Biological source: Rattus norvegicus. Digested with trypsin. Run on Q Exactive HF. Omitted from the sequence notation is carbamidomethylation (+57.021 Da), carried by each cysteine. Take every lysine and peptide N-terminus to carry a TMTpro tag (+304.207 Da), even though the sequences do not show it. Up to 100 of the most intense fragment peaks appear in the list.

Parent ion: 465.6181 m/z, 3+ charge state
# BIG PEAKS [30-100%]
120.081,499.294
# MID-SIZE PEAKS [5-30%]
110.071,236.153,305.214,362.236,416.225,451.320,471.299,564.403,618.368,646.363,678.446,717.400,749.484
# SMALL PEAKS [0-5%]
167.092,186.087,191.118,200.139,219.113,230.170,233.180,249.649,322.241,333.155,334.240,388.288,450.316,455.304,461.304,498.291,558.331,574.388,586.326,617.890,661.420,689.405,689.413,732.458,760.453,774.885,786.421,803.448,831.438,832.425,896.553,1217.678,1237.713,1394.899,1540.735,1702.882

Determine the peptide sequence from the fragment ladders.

Neutral mass 1393.832 Da (precursor m/z 465.6181, 3+).

y ladder from the C-terminus, baseline water + proton = 19.018:
y1 451.320: +432.302 = K(+304.21)
y2 564.403: +113.083 = L/I
y3 678.446: +114.043 = N
y4 749.484: +71.038 = A
y5 896.553: +147.069 = F
How far from the last y ion to MH+? 498.29 = tentatively G + H, after taking off the terminal +304.21, order unknown

b series from the N-terminal end, starting value H+ (1.007):
b1 362.236: +361.229 = G with the terminal +304.21
b2 499.294: +137.058 = H
b3 646.363: +147.069 = F
b4 717.400: +71.037 = A
b5 831.438: +114.038 = N
From the last b ion up to MH+ less water: 545.39 = tentatively K(+304.21) + L/I, order unknown

The peptide that matches is GHFANLK, with a calculated mass of 1393.833 Da. Note that the steps do not separate L from I.

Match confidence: firm
Peaks accounted for: 499.294 b2, 120.081 F immonium, 451.320 y1, 646.363 b3, 362.236 b1, 110.071 H immonium, 471.299 a2, 678.446 y3, 717.400 b4, 564.403 y2, 618.368 a3, 749.484 y4, 416.225 b5^2, 305.214 whole tag, 803.448 a5, 661.420 y3-17, 831.438 b5, 732.458 y4-17, 191.118 internal FA-28, 219.113 internal FA, 896.553 y5, 689.405 a4, 333.155 internal FAN, 186.087 internal AN, 334.240 a1